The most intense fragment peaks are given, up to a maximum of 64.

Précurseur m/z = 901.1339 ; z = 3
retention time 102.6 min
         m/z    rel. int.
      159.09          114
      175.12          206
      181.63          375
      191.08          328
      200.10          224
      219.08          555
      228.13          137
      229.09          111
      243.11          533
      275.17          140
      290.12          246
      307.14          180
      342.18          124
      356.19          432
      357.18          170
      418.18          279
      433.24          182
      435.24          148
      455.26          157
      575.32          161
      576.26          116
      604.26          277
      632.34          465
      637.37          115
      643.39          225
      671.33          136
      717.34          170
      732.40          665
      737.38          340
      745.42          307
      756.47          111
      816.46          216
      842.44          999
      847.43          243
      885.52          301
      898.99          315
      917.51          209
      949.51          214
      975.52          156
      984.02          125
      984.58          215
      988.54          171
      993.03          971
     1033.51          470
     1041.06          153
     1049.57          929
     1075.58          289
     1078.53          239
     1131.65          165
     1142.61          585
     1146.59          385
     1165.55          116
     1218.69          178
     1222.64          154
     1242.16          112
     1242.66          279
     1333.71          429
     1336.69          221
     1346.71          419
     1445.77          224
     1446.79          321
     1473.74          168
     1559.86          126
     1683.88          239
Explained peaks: y3 +GAK = 275.17, y5 +GT = 433.24, y7 +AA = 575.32, y8 +G = 632.34, y9 +L = 745.42, y10 +A = 816.46, y11 +T = 917.51, y12 +A = 988.54, y13 +S = 1075.58, y14 +F = 1222.64, y15 +N = 1336.69, y16 +H = 1473.74, y16(2+) = 737.38, y18 +PI = 1683.88, y18(2+) = 842.44, y19(2+) +L = 898.99, y20(2+) +T = 949.51, y21(2+) +S = 993.03, y22(2+) +L = 1049.57, y23(2+) +W = 1142.61, y25(2+) +AQ = 1242.16, b2 +SM = 219.08, b3 +A = 290.12, b4 +Q = 418.18, b5 +W = 604.26, b6 +L = 717.34, y21-H2O(2+) = 984.02, y22-NH3(2+) = 1041.06, a2 = 191.08, a5 = 576.26, internal-AQ = 200.10, immonium W = 159.09, y25(2+)+i = 1242.66
Proposed peptide: SMAQWLSTLPIHNFSATALGAAGTGAK, probability 99%
Mods: none | Chemical formula: C120H189N33O36S | Calculated mass: 2700.3694 Da | Precursor mass error: +3.9 ppm | Matched intensity: 57% | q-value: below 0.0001 | Neutral mass: 2700.380 Da | Residues whose order the peaks leave open: S1-M2, P10-I11, G23-T24, G25-K27
Apparently also in the isolation window: NQIVSLLWDPVTPYR [z=2] - y1 = 175.12, b2 = 243.11, b3 = 356.19, y3 = 435.24, b4 = 455.26, y6 = 732.40, y7 = 847.43, y8 = 1033.51, y9 = 1146.59, y11 = 1346.71, y12 = 1445.77

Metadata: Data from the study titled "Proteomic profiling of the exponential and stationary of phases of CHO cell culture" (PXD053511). Sample from Cricetulus griseus. Sample details: strain: CHO-K1GS (non-antibody producing); material: cell pellet; medium: CD FortiCHO with 4 mM L-glutamine; treatment: cycloheximide before harvest; dose: 100 µg/ml for 5 min; time: 96 h (exponential phase). Digestion of the proteins employed trypsin. The spectra come from Orbitrap Eclipse, and fragmentation was by HCD.